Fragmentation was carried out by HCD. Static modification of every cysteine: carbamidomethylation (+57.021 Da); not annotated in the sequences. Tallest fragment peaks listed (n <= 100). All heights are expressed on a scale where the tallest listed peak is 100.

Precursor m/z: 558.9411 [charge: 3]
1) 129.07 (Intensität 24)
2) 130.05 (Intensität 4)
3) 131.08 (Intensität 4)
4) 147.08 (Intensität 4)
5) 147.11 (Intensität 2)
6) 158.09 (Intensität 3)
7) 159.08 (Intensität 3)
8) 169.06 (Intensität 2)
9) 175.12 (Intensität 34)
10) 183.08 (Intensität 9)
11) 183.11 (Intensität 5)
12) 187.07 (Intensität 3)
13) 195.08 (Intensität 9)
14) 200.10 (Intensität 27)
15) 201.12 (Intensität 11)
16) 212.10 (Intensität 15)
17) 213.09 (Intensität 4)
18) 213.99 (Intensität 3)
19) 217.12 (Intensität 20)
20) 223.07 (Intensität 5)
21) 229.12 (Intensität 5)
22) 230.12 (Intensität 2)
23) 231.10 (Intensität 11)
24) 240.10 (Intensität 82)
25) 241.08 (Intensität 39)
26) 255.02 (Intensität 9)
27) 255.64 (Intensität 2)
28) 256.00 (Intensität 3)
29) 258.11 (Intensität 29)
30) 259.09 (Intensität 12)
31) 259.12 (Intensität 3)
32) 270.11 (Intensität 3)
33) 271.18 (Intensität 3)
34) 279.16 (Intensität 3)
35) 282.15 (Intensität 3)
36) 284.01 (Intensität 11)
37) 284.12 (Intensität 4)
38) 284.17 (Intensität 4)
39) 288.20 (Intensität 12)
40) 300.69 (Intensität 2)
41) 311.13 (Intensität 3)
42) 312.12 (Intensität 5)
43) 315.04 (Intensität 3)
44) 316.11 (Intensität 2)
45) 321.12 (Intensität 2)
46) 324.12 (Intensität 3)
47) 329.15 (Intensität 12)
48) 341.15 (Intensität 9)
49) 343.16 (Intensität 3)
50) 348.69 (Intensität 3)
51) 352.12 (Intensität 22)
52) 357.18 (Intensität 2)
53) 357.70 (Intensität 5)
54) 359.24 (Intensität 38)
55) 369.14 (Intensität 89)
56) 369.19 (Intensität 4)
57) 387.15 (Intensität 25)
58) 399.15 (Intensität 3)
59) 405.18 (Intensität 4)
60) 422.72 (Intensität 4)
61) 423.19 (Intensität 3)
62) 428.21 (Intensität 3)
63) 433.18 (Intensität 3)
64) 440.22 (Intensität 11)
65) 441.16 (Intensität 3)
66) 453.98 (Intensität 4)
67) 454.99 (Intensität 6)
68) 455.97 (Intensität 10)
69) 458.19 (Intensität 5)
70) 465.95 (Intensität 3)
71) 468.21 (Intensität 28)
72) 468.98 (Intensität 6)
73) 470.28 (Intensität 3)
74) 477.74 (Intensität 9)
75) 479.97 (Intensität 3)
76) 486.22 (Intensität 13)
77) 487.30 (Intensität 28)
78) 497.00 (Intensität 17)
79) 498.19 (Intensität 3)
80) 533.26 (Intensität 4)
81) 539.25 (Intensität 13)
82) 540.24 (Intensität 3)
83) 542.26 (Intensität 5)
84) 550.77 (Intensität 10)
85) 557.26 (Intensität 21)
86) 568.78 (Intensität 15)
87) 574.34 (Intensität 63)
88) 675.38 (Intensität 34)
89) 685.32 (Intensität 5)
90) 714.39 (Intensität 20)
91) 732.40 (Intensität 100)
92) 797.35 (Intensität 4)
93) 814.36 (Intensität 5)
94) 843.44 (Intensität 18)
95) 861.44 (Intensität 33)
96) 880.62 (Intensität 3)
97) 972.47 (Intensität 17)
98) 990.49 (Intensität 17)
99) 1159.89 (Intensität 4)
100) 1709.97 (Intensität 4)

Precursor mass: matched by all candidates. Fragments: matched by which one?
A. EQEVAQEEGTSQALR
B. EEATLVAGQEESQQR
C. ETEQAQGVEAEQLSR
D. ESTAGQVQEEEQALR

Answer: A
The counts of b and y ions that match are 15 for A, 2 for B, 2 for C and 4 for D.

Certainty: confident
Peak labels:
| m/z | ion |
|---|---|
| 131.08 | int. GT-28 |
| 158.09 | y1-17 |
| 159.08 | int. GT |
| 169.06 | int. EG-18 |
| 175.12 | y1 |
| 187.07 | int. EG |
| 200.10 | int. AQ |
| 201.12 | int. EV-28 |
| 229.12 | int. EV |
| 230.12 | a2 |
| 231.10 | int. EE-28 |
| 240.10 | b2-18 |
| 241.08 | b2-17 |
| 258.11 | b2 |
| 259.09 | int. EE |
| 271.18 | y2-17 |
| 279.16 | y5-17(2+) |
| 288.20 | y2 |
| 311.13 | int. AQE-18 |
| 316.11 | int. EEG |
| 329.15 | int. AQE |
| 357.18 | int. QEV |
| 357.70 | y7-18(2+) |
| 359.24 | y3 |
| 369.14 | b3-18 |
| 387.15 | b3 |
| 428.21 | int. QEVA |
| 458.19 | int. AQEE |
| 468.21 | b4-18 |
| 470.28 | y4-17 |
| 486.22 | b4 |
| 487.30 | y4 |
| 539.25 | b5-18 |
| 550.77 | y10-18(2+) |
| 557.26 | b5 |
| 574.34 | y5 |
| 675.38 | y6 |
| 685.32 | b6 |
| 714.39 | y7-18 |
| 732.40 | y7 |
| 814.36 | b7 |
| 843.44 | y8-18 |
| 861.44 | y8 |
| 972.47 | y9-18 |
| 990.49 | y9 |